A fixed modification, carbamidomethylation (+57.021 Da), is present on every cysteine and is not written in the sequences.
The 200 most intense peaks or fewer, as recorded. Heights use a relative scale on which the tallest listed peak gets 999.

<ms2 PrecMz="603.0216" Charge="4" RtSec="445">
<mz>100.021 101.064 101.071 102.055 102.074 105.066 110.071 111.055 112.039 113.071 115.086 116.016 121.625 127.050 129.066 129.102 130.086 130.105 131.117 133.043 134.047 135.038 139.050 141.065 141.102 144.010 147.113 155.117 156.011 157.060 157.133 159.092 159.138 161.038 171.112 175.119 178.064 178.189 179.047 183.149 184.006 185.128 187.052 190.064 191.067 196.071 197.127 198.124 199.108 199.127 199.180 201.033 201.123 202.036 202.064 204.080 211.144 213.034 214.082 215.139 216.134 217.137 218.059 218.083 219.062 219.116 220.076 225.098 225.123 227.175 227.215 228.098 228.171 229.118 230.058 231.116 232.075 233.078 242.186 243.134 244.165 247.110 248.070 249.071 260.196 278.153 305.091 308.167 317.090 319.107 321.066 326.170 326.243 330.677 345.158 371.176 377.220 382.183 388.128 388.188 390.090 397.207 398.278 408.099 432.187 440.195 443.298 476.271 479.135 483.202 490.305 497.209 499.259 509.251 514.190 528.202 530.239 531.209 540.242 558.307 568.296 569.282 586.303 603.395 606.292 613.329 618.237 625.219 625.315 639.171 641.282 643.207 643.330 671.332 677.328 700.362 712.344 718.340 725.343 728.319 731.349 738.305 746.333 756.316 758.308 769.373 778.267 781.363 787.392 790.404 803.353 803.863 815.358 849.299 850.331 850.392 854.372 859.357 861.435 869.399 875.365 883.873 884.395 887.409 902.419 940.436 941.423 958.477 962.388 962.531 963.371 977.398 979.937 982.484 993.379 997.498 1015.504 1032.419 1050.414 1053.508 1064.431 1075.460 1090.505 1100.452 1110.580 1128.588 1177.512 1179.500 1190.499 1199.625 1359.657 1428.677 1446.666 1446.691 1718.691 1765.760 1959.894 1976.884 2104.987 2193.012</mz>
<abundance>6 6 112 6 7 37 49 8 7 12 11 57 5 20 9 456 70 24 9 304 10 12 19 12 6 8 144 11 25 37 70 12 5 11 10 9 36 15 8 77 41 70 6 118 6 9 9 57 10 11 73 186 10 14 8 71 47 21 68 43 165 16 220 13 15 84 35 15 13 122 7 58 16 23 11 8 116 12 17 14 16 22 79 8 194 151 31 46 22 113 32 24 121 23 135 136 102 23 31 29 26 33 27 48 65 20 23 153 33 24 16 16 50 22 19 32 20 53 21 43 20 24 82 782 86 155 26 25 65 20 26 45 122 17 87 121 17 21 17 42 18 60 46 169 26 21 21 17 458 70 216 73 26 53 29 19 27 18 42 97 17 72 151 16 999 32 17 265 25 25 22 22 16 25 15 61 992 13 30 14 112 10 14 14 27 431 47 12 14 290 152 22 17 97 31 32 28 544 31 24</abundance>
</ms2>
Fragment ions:
- y1 +K, 147.113
- y2 +L, 260.196
- y4 +SE, 476.271
- y5 +H, 613.329
- y6 +S, 700.362
- y7 +S, 787.392
- y8 +D, 902.419
- y9 +L, 1015.504
- y10 +L, 1128.588
- y11 +A, 1199.625
- y12 +C, 1359.657
- y13 +S, 1446.691
- y15^2+ +CC, 883.873
- y17 +PL, 1976.884
- y18 +K, 2104.987
- y19^3+ +S, 731.349
- b2 +GC, 218.059
- b3 +S, 305.091
- b5 +KP, 530.239
- b7 +LC, 803.353
- b9 +CS, 1050.414
- y1-H2O, 129.102
- y1-NH3, 130.086
- y2-H2O, 242.186
- y9-H2O, 997.498
- y10-H2O, 1110.580
- y12-H2O^2+, 671.332
- y13-H2O, 1428.677
- y15-NH3^2+, 875.365
- y17-H2O^2+, 979.937
- b6-H2O, 625.315
- a2, 190.064
- int(AL-CO), 157.133
- int(PL-CO), 183.149
- int(AL), 185.128
- int(SK-H2O), 198.124
- int(LL-CO), 199.180
- int(LD-CO), 201.123
- int(CA-CO), 204.080
- int(PL), 211.144
- int(EL-CO), 215.139
- int(SK), 216.134
- int(CS-CO), 220.076
- int(SH), 225.098
- int(EL-H2O), 225.123
- int(LL), 227.175
- int(LD), 229.118
- int(CS-H2O), 230.058
- int(CA), 232.075
- int(EL), 243.134
- int(CS), 248.070
- int(SCA), 319.107
- int(CC), 321.066
- int(CAL), 345.158
- int(PLC), 371.176
- int(CCS-H2O), 390.090
- int(CCS), 408.099
- int(SCAL), 432.187
- int(CSCA), 479.135
- int(PLCC), 531.209
- int(PLCCS), 618.237
- int(PLCCSC), 778.267
- imm(E), 102.055
- imm(H), 110.071
- imm(C(cam)), 133.043
- y1-H2O iso1, 130.105
- imm(C(cam)) iso1, 134.047
- a2 iso1, 191.067
- int(SK-H2O) iso1, 199.127
- int(SK) iso1, 217.137
- b2 iso1, 219.062
- int(CA) iso1, 233.078
- int(CS) iso1, 249.071
Possible sequences:
  GCSKPLCCSCALLDSSHSELK: 99%
Theoretical neutral mass: 2408.0593 Da | Share of listed intensity explained: 62% | Precursor neutral mass: 2408.057 Da

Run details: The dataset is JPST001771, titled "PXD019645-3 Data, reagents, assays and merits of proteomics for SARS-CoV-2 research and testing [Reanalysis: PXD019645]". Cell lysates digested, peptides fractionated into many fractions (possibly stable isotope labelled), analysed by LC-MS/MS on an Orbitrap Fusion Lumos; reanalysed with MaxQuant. Experimental condition: material: cells. Digestion of the proteins employed trypsin. Instrument: Orbitrap Fusion Lumos.